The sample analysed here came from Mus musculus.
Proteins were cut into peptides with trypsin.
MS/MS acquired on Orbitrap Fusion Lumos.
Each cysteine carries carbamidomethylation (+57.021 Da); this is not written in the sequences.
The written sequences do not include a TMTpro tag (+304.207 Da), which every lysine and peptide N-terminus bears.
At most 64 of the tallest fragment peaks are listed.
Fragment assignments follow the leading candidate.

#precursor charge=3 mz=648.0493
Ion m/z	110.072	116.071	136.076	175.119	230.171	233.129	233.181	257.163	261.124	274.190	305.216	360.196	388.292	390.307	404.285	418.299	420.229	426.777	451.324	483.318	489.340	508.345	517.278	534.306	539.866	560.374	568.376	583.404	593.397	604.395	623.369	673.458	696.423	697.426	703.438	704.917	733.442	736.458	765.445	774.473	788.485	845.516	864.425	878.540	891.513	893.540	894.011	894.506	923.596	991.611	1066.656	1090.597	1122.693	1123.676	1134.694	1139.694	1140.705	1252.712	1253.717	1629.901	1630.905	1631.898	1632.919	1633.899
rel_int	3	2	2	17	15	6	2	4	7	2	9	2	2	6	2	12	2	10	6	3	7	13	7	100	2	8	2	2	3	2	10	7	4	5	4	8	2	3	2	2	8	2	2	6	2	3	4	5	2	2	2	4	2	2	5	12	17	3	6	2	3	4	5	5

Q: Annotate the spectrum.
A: {"immonium Y": 136.076, "y1": 175.119, "y2-NH3": 257.163, "y2": 274.190, "cleaved tag": 305.216, "int. PYV": 360.196, "y3-NH3": 420.229, "b2^2+": 426.777, "b3^2+": 483.318, "y4-NH3": 517.278, "y4": 534.306, "b4^2+": 539.866, "b5^2+": 568.376, "b8^2+": 704.917, "y8": 864.425, "y10": 1090.597}

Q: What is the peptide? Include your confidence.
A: KDILGASDPYVR
Probability correct: 99%